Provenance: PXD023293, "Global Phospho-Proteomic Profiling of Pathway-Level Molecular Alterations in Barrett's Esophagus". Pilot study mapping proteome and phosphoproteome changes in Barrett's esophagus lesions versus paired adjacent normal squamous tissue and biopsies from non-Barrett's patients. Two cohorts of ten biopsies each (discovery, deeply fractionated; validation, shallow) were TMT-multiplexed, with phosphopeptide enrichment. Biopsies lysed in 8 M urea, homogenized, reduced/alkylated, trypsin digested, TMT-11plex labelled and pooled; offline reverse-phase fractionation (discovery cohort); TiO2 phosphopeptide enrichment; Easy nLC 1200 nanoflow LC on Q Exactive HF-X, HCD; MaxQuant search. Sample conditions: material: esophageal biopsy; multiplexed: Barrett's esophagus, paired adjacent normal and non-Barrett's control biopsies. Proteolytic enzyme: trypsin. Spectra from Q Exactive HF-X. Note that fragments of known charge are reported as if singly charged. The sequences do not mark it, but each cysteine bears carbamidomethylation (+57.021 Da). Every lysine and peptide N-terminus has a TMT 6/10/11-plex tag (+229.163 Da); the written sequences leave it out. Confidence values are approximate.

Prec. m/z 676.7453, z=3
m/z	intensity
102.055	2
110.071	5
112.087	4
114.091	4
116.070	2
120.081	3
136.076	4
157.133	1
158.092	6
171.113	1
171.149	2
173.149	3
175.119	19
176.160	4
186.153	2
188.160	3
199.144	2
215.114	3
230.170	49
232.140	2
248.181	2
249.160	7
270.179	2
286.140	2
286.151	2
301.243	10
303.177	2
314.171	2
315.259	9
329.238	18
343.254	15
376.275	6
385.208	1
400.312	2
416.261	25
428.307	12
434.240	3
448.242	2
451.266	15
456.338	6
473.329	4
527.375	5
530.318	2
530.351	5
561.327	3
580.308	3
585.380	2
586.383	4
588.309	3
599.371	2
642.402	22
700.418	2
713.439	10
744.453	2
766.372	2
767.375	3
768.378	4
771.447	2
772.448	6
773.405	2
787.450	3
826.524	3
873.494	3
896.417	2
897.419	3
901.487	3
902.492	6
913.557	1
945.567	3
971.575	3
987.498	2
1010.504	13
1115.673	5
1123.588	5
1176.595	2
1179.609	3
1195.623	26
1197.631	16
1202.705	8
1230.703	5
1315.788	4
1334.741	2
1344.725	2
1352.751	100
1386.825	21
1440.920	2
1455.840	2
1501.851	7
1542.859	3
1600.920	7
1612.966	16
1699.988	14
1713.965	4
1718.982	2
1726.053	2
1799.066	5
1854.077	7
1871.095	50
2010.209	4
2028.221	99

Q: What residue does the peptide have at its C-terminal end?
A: It is arginine (R).

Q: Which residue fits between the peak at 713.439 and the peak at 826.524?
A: The gap is 113.085, which matches leucine or isoleucine (L/I), residue mass 113.084.

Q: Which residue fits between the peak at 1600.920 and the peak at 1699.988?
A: Gap: 99.068 | Match: valine (V) | Residue mass: 99.068

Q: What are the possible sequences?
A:
- VVVDALSGLKGDLAGR, probability 99%

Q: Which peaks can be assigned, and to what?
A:
| m/z | ion |
|---|---|
| 112.087 | imm. R-NH3 |
| 158.092 | y1-NH3 |
| 175.119 | y1 |
| 215.114 | y2-NH3 |
| 230.170 | whole tag |
| 232.140 | y2 |
| 286.140 | int(VDA) |
| 286.151 | y3-NH3 |
| 301.243 | a1 |
| 303.177 | y3 |
| 314.171 | int(VVD) |
| 329.238 | b1 |
| 385.208 | int(VVDA) |
| 400.312 | a2 |
| 416.261 | y4 |
| 428.307 | b2 |
| 527.375 | b3 |
| 588.309 | y6 |
| 642.402 | b4 |
| 713.439 | b5 |
| 826.524 | b6 |
| 913.557 | b7 |
| 945.567 | y7 |
| 1115.673 | y9 |
| 1202.705 | y10 |
| 1315.788 | y11 |
| 1386.825 | y12 |
| 1440.920 | b10 |
| 1501.851 | y13 |
| 1600.920 | y14 |
| 1612.966 | b12 |
| 1699.988 | y15 |
| 1726.053 | b13 |
| 2028.221 | prec |

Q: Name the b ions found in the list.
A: b1, b2, b3, b4, b5, b6, b7, b10, b12 and b13.

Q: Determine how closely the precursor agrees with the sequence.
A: Since the calculated m/z is 676.7454, the error works out to -0.2 ppm.

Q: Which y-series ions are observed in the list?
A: y1, y2, y3, y4, y6, y7, y9, y10, y11, y12, y13, y14 and y15.

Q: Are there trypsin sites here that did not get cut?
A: Uncut after K10; total 1.